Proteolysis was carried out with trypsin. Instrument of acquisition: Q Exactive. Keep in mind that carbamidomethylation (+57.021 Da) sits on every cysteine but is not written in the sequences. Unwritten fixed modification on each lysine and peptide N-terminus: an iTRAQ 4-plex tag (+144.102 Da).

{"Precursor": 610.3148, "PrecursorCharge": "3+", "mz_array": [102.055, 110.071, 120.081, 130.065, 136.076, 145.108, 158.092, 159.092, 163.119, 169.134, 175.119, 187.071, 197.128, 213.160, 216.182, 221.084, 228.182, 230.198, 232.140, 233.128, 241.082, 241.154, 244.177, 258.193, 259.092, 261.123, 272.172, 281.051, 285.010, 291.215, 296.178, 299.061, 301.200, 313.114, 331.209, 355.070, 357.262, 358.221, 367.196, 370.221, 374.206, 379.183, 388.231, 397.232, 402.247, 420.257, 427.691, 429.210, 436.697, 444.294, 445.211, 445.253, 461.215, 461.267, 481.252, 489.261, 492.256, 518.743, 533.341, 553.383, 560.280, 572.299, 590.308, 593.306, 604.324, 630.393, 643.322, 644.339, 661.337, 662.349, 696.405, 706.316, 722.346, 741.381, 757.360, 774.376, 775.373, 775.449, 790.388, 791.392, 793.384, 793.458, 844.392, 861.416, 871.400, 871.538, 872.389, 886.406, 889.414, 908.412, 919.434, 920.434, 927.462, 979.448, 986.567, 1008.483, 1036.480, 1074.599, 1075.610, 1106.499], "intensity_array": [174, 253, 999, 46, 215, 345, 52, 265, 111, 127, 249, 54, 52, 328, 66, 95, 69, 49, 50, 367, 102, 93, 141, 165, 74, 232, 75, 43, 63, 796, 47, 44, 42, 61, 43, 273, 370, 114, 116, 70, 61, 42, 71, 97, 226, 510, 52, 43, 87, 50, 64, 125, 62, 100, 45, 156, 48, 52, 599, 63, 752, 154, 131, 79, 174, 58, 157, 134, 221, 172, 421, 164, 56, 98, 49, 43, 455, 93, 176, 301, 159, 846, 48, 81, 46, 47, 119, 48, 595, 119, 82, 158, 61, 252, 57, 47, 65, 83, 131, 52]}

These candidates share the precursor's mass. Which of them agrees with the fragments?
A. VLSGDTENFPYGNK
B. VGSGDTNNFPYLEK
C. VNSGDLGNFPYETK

(B)

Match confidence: 0.99
Assignments: {"102.055": "imm(E)", "120.081": "imm(F)", "136.076": "imm(Y)", "145.108": "tag ion", "216.182": "a1", "233.128": "internal PY-CO", "244.177": "b1", "261.123": "internal PY", "291.215": "y1", "301.200": "b2", "370.221": "b3-H2O", "374.206": "internal PYL", "388.231": "b3", "397.232": "y5^2", "402.247": "y2-H2O", "420.257": "y2", "445.253": "b4", "533.341": "y3", "560.280": "b5", "643.322": "b6-H2O", "696.405": "y4", "757.360": "b7-H2O", "775.373": "b7", "775.449": "y5-H2O", "793.384": "y13^2", "793.458": "y5", "861.416": "a8", "871.400": "b8-H2O", "872.389": "b8-NH3", "889.414": "b8", "1008.483": "a9", "1036.480": "b9"}